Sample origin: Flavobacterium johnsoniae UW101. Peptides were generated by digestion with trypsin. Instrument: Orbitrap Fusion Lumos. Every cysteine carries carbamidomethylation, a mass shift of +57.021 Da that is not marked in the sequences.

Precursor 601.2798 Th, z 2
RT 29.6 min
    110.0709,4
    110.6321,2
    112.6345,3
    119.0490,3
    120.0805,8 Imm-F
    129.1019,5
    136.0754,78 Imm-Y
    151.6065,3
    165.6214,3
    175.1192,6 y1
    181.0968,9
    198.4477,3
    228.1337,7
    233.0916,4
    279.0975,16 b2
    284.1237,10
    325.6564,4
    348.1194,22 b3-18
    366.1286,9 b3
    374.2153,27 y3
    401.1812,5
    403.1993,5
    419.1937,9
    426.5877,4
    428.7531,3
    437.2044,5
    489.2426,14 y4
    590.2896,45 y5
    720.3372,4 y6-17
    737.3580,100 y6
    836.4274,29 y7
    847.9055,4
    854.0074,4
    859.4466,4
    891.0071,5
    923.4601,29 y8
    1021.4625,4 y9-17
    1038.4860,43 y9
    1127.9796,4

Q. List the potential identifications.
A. YN[+0.9840]SVFTDAQR
Confidence: very strong
Not ruled out: none